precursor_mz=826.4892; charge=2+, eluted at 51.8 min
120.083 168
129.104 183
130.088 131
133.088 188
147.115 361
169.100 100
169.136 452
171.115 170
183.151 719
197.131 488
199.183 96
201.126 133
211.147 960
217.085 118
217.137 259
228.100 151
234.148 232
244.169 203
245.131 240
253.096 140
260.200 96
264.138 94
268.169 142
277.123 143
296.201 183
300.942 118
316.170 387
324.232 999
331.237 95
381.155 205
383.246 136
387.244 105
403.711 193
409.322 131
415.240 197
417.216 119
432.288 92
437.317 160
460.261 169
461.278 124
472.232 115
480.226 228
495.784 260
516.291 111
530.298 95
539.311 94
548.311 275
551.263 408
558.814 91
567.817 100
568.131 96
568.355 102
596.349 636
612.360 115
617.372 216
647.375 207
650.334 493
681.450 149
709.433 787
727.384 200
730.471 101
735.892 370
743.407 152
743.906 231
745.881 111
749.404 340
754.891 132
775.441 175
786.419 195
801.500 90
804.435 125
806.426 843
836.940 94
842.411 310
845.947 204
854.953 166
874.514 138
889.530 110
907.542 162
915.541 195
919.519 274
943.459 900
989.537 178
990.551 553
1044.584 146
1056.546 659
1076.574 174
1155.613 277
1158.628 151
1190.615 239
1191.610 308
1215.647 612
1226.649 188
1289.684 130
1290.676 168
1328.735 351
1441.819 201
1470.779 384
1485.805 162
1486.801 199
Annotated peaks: 147.115 = y1, 260.200 = y2, 331.237 = y3, 432.288 = y4, 617.372 = y6, 801.500 = y8, 915.541 = y9, 1044.584 = y10, 1158.628 = y11, 1215.647 = y12, 1328.735 = y13, 1441.819 = y14, 211.147 = b2, 324.232 = b3, 437.317 = b4, 129.104 = y1-H2O, 130.088 = y1-NH3, 183.151 = a2, 409.322 = a4
Peptide call: PILLGNENAINATAIK [almost certain, 99%]
Modified residues: none
Chemical formula: C73H126N20O23
Calculated mass: 1650.9305 Da
Mass error: +20.2 ppm
Explained intensity: 24%
Residues whose order the peaks leave open: P1-I2, A9-I10, N11-A12

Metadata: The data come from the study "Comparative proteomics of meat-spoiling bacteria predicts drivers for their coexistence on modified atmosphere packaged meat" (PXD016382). Peptides were generated by digestion with trypsin. Note that the data were acquired on Q Exactive HF-X with HCD fragmentation.